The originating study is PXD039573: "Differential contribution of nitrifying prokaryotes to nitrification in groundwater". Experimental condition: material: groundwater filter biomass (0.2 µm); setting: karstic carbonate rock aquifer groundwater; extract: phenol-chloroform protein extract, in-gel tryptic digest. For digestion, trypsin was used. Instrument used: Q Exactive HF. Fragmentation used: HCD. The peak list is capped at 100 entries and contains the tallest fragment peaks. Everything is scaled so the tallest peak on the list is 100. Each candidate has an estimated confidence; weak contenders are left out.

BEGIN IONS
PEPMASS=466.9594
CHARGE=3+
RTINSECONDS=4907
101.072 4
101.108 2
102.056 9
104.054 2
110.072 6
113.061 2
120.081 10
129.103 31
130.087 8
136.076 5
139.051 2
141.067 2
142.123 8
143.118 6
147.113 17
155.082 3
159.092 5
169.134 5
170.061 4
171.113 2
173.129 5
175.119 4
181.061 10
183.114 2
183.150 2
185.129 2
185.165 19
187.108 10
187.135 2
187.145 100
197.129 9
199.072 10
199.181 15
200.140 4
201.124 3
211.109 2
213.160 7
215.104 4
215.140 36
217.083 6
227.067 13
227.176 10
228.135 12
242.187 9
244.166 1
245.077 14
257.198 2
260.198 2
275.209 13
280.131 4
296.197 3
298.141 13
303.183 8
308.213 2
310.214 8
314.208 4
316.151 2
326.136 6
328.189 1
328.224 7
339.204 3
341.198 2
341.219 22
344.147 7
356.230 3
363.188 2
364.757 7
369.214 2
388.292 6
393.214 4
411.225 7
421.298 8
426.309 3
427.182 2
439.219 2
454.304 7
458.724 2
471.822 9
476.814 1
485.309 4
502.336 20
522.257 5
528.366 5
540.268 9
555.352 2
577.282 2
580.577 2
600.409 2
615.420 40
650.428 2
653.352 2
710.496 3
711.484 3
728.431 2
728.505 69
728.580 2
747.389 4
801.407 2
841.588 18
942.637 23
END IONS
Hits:
1) EDVITILLNLKK - high, 99%
Mods: none; Calculated mass: 1397.8494 Da; Precursor error: +5.0 ppm; Matched intensity: 49%; Bond coverage: 10 of 11; Order not shown by the fragments: E1-D2
Peak assignments:
K immonium 101.108
a1 102.056
y1-H2O 129.103
y1-NH3 130.087
y1 147.113
a2 217.083
b2-H2O 227.067
b2 245.077
y2-H2O 257.198
y2 275.209
internal VIT-H2O 296.197
y5(2+) 308.213
internal ITI-H2O 310.214
internal VIT 314.208
a3 316.151
b3-H2O 326.136
internal DVI 328.189
internal ITI 328.224
internal LLN 341.219
b3 344.147
internal NLK 356.230
y6(2+) 364.757
y3 388.292
y7(2+) 421.298
b4-H2O 439.219
internal ILLN 454.304
y8(2+) 471.822
y4-NH3 485.309
y4 502.336
y9(2+) 528.366
b5-H2O 540.268
y5 615.420
b6-H2O 653.352
y6-NH3 711.484
y6 728.505
y7 841.588
y8 942.637